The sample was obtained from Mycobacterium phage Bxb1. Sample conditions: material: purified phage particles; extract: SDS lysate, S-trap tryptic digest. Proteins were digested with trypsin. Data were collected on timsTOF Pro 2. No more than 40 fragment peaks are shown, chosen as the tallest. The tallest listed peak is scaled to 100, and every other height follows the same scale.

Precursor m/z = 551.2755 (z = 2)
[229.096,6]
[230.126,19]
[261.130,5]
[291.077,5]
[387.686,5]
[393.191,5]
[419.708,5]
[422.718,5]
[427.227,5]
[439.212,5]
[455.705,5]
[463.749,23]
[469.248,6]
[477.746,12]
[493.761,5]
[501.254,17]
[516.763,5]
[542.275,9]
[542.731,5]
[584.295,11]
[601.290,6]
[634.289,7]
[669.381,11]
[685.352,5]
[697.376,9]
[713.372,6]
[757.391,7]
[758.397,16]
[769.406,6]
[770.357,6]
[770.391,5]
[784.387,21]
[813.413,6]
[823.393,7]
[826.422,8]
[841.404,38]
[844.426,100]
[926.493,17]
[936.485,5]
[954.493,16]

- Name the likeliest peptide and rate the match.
  AWSRPWGLE [firm, 99%]

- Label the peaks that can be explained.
  y7 844.426
b7 841.404
b6 784.387
a2 230.126
a8 926.493
b4 501.254
b8 954.493
b8++ 477.746
precursor-H2O++ 542.275
y7-H2O 826.422
b7-H2O 823.393
y6 757.391
y5 601.290
a7 813.413
b8-H2O 936.485
y7++ 422.718